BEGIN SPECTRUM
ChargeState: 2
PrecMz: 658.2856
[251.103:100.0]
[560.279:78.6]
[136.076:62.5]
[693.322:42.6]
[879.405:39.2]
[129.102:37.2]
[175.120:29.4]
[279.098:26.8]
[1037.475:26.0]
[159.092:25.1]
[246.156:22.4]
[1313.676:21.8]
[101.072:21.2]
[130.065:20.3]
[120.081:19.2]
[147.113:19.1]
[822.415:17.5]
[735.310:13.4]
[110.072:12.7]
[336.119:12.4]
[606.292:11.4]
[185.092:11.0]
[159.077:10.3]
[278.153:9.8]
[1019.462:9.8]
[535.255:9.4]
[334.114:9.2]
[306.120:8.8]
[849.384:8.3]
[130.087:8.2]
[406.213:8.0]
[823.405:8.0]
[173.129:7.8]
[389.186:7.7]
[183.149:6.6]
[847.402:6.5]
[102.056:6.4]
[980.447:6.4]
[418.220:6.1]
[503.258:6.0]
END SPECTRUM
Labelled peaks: y1 +K at 147.113 | y2 +M at 278.153 | y3 +Q at 406.213 | y4 +E at 535.255 | y5 +A at 606.292 | y6 +S at 693.322 | y7 +W at 879.405 | y8 +T at 980.447 | y9 +G at 1037.475 | b2 +DY at 279.098 | b3 +G at 336.119 | y1-H2O at 129.102 | y1-NH3 at 130.087 | y3-NH3 at 389.186 | y9-H2O at 1019.462 | a2 at 251.103 | int. GT at 159.077 | Q immonium at 101.072 | E immonium at 102.056 | Y immonium at 136.076 | W immonium at 159.092
Putative peptide: DYGTWSAEQMK - firm
Mods: none; Elemental formula: C57H82N14O20S; Intensity explained: 61%; Bonds covered: 9 of 10; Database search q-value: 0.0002; Organism: Trypanosoma brucei; Stretches of unproven order: D1-Y2

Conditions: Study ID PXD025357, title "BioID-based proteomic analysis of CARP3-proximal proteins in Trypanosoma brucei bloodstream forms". Organism of origin: Trypanosoma brucei. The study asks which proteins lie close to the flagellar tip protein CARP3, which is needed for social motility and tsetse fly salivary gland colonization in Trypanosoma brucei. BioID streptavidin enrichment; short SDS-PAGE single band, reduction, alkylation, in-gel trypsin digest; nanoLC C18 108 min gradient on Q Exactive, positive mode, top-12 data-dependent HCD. Peptides were produced with trypsin as the protease. The mass spectrometer was Q Exactive. Note that fragments of known charge are reported as if singly charged.